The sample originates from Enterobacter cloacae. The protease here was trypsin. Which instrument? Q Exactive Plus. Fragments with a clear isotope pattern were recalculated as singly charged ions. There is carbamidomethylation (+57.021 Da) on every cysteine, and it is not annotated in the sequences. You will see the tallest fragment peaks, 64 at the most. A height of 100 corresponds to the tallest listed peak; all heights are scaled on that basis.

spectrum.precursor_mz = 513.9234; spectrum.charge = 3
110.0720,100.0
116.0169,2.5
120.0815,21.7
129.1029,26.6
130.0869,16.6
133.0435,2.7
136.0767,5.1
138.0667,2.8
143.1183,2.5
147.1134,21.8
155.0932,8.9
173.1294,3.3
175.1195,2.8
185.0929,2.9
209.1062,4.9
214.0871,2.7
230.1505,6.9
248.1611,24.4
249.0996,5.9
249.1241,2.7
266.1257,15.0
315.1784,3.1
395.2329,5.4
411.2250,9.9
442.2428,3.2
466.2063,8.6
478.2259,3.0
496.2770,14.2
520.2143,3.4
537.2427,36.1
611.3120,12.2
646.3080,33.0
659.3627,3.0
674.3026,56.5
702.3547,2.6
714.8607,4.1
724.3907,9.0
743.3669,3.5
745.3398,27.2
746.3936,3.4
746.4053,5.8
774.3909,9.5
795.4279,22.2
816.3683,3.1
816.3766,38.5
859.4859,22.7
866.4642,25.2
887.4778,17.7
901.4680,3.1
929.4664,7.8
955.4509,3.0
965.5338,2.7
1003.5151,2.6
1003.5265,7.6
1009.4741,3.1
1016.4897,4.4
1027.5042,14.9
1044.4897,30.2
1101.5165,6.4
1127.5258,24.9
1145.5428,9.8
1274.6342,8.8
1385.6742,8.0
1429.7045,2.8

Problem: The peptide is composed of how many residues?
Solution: A total of 14 residues.

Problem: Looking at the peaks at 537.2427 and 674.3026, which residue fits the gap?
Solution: The gap comes to 137.0599. The residue that fits is histidine (H), residue mass 137.0589.

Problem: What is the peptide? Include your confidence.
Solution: HQAEAHAAIDTFTK (firm, 99%)

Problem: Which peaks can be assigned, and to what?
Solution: 110.07 = immonium H, 674.30 = b6, 816.38 = b8, 537.24 = b5, 646.31 = a6, 1044.49 = b10, 745.34 = b7, 129.10 = y1-H2O, 866.46 = y8, 1127.53 = b11-H2O, 248.16 = y2, 795.43 = y7, 147.11 = y1, 120.08 = immonium F, 130.09 = y1-NH3, 266.13 = b2, 496.28 = y4, 611.31 = y5, 1145.54 = b11, 724.39 = y6, 1274.63 = y12, 466.21 = b4, 1385.67 = y13-NH3, 929.47 = b9, 230.15 = y2-H2O, 249.10 = b2-NH3, 395.23 = y3, 209.11 = int. AH, 1016.49 = a10, 520.21 = b5-NH3, 901.47 = a9, 249.12 = int. TF, 1003.52 = y9

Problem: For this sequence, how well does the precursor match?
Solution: Computed m/z 513.9232, giving +0.4 ppm error.